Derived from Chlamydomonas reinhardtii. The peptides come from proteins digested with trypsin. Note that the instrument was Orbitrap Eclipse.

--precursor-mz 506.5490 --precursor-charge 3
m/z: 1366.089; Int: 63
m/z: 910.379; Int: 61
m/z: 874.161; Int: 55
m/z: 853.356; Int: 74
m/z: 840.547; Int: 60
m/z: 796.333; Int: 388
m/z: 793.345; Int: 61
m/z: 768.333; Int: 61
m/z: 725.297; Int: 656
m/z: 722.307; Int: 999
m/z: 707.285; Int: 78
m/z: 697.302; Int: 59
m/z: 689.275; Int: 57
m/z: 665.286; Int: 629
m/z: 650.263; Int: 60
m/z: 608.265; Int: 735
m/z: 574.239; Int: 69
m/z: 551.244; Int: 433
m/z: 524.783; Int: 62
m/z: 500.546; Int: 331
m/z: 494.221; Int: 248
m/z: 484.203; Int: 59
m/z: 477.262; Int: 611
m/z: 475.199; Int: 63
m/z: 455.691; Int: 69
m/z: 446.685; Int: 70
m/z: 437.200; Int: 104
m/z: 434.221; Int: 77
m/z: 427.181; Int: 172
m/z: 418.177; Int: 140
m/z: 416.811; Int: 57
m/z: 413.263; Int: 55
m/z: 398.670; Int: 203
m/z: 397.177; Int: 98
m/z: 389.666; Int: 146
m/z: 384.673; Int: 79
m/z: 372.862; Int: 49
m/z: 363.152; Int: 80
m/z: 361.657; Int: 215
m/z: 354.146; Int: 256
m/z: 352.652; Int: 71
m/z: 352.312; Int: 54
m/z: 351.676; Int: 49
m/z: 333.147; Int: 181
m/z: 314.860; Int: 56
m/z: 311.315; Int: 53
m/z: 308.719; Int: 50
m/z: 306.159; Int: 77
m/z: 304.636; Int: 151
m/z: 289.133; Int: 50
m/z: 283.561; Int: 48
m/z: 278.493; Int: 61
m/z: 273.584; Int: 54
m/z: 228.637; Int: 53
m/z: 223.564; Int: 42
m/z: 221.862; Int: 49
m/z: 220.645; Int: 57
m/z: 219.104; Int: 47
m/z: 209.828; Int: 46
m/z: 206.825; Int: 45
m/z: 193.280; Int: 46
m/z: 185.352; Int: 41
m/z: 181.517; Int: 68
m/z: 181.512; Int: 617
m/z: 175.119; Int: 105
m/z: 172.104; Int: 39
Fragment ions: 175.119 [y1], 219.104 [y3²⁺], 289.133 [y2-NH3], 304.636 [y6²⁺], 306.159 [y2], 333.147 [y7²⁺], 354.146 [b10-H2O²⁺], 361.657 [y8²⁺], 363.152 [b10²⁺], 389.666 [b11-H2O²⁺], 397.177 [y9²⁺], 398.670 [b11²⁺], 418.177 [b12-H2O²⁺], 427.181 [b12²⁺], 437.200 [y3], 446.685 [b13-H2O²⁺], 455.691 [b13²⁺], 475.199 [b14-H2O²⁺], 484.203 [b14²⁺], 494.221 [y4], 500.546 [precursor-H2O³⁺], 551.244 [y5], 574.239 [y15-H2O²⁺], 608.265 [y6], 650.263 [b9-H2O], 665.286 [y7], 697.302 [a10], 707.285 [b10-H2O], 722.307 [y8], 725.297 [b10], 768.333 [a11], 793.345 [y9], 796.333 [b11], 853.356 [b12], 910.379 [b13]
Matches:
* TGGHGGGSGGAGGGGGMMR, probability 0.99
Formula: C56H92N24O22S2 | Explained intensity: 72% | Cleavages seen: 9 of 18 | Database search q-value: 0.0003 | Source protein: beta-N-acetylhexosaminidase (CHLRE_11g467779v5, A0A2K3D7Z7) | Position in protein: 711-729 | Protein's organism: Chlamydomonas reinhardtii | Observed mass: 1516.625 Da | Residues the ladder does not order: T1-G10